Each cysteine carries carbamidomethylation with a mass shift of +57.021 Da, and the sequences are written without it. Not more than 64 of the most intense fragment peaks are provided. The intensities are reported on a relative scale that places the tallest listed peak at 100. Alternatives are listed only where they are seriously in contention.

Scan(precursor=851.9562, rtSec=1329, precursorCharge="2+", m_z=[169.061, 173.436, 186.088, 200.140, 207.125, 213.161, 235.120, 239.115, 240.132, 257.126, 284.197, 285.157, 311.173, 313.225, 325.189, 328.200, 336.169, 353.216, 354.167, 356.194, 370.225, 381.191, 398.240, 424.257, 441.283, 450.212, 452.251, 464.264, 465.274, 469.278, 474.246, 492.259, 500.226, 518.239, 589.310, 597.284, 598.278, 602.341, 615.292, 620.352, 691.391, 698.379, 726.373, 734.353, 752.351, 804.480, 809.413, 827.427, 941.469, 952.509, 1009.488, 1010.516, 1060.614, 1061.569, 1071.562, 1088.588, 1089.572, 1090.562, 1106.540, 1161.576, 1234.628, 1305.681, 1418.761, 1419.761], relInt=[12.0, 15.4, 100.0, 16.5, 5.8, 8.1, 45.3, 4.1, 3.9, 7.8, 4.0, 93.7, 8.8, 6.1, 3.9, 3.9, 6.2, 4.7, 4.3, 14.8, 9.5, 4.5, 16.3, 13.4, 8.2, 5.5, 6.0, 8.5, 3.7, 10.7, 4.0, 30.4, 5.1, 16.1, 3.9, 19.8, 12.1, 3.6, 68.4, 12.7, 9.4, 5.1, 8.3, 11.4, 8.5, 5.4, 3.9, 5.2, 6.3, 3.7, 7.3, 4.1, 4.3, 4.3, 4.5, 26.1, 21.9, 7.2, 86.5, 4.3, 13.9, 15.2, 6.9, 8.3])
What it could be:
1. GQVLAKPGSIHPHTNF [99%]
Elemental formula: C77H119N23O21
Precursor error: +1.6 ppm
From protein: Elongation factor Tu (tuf, Q8R603)
Position in protein: 290-305
Taxon: Fusobacterium nucleatum
Observed mass: 1701.898 Da
Order taken from the database: G1-Q2, G8-I10, H13-F16
Interpreted peaks: b(2)-NH3 (169.061), b(2) (186.088), internal-AK (200.140), internal-HP-CO (207.125), internal-VL (213.161), internal-HP (235.120), internal-HT (239.115), internal-VLA (284.197), b(3) (285.157), internal-LAK (313.225), internal-PHT (336.169), b(4) (398.240), a(5) (441.283), internal-PHTN (450.212), b(5)-NH3 (452.251), b(5) (469.278), internal-PGSIH (492.259), y(4)-H2O (500.226), y(4) (518.239), internal-PGSIHP (589.310), y(5)-H2O (597.284), y(5) (615.292), y(6) (752.351), y(9) (1009.488), y(10) (1106.540), y(11) (1234.628), y(12) (1305.681), y(13) (1418.761), y(13) 13C (1419.761)

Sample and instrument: Taxonomy: Fusobacterium nucleatum subsp. nucleatum ATCC 23726. Sample conditions: strain: ATCC 23726. enzyme=trypsin. Instrument used: Orbitrap Fusion. Fragmentation used: HCD.